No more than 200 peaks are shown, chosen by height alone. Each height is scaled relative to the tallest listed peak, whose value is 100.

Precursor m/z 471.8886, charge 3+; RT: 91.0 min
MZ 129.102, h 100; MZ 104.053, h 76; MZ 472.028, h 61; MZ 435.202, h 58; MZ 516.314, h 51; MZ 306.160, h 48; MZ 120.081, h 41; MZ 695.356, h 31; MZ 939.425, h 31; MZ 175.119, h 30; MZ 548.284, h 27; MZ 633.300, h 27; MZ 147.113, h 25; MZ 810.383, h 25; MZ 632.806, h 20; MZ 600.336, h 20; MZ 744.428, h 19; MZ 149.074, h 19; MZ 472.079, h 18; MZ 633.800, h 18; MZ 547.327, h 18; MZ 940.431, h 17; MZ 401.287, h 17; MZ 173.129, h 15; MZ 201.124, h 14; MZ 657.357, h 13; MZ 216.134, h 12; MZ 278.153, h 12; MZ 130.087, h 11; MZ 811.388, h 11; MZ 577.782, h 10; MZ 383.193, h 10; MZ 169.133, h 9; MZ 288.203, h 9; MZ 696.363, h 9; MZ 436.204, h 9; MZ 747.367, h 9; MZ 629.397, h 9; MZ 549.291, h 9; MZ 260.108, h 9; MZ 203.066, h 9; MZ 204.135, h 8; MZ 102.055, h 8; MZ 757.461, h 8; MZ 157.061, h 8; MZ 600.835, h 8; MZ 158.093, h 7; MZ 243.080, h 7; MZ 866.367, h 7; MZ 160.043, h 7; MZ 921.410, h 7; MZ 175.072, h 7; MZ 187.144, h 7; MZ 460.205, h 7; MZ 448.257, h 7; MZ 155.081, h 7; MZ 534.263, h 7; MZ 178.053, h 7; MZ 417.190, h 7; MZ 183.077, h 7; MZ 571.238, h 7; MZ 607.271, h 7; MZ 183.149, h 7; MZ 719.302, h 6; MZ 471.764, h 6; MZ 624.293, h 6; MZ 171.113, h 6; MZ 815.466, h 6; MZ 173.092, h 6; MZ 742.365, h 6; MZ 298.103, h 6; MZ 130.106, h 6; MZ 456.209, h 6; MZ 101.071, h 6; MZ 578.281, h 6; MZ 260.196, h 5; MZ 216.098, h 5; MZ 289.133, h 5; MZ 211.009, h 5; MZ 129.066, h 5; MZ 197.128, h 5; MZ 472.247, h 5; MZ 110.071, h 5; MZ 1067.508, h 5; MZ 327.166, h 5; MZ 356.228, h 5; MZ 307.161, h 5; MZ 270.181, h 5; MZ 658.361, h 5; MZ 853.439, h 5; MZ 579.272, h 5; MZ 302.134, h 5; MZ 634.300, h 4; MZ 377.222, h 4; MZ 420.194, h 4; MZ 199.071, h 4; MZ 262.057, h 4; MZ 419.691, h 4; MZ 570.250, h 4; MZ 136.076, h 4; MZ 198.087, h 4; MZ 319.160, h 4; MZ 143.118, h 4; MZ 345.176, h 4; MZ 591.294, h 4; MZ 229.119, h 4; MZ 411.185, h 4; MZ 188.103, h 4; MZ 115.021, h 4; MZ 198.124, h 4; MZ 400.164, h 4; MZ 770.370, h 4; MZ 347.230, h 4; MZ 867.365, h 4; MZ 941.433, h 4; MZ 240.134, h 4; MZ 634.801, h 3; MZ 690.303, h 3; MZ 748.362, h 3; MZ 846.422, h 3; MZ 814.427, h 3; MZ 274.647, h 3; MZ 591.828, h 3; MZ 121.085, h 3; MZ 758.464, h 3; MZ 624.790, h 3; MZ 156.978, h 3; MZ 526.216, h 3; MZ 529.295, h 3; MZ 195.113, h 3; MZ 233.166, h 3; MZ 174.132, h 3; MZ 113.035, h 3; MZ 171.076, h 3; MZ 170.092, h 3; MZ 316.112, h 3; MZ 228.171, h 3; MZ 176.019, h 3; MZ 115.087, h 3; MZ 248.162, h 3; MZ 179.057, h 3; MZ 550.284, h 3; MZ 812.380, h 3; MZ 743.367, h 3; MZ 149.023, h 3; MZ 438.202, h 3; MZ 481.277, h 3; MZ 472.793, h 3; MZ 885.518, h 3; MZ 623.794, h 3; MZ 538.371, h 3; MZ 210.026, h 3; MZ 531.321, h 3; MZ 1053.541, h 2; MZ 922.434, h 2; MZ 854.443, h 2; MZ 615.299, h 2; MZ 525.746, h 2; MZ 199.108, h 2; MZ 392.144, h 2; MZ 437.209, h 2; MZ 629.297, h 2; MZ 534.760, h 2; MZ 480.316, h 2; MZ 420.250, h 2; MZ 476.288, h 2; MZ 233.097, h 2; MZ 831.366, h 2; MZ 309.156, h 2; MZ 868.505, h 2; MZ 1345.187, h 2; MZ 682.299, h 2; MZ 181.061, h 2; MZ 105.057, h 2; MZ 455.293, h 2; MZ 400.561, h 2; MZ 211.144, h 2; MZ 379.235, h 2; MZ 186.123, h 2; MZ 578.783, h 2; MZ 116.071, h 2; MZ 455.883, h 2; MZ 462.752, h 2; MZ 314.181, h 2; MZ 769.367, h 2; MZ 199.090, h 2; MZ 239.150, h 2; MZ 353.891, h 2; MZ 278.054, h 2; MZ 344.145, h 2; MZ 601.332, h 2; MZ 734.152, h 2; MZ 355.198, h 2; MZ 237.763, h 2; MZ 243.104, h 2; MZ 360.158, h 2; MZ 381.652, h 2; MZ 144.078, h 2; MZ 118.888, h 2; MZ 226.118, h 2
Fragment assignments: Imm-Q 101.071; Imm-E 102.055; Imm-M 104.053; Imm-M+i 105.057; Imm-F 120.081; Imm-F+i 121.085; y1-17 158.093; y1 175.119; internal-QS-28 188.103; internal-QS-18 198.087; internal-SK-18 198.124; internal-QS 216.098; internal-SK 216.134; b2-17 243.080; b2 260.108; y4^2 274.647; y2-17 289.133; y2 306.160; y2+i 307.161; internal-SKE-18 327.166; internal-SKE 345.176; b6^2 360.158; internal-EDF 392.144; y3-18 417.190; y3 435.202; y3+i 436.204; y3+2i 437.209; internal-SKED 460.205; y8-17^2 525.746; y8^2 534.263; y8^2+i 534.760; y4 548.284; y4+i 549.291; y9^2 577.782; y9^2+i 578.281; y9^2+2i 578.783; y10-18^2 632.806; y10-17^2 633.300; y10-17^2+i 633.800; y10-17^2+2i 634.300; y10-17^2+3i 634.801; y5 695.356; y5+i 696.363; b6 719.302; y6 810.383; y6+i 811.388; b7 866.367; b7+i 867.365; y7-18 921.410; y7 939.425; y7+i 940.431; y7+2i 941.433
Best hit: MQSKEDFIEMR
Confidence: 99%
Also possible: none
Mods: none; Monoisotopic mass: 1412.6428 Da; Precursor mass error: +0.8 ppm; Bonds covered: 9 of 10; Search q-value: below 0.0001; Neutral mass: 1412.644 Da; Stretches of unproven order: M1-Q2

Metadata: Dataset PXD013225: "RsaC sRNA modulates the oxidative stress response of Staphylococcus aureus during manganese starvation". Species: Staphylococcus aureus. Experimental condition: material: cytoplasmic proteins; method: label-free nanoLC-MS/MS. Enzyme used for proteolysis: trypsin.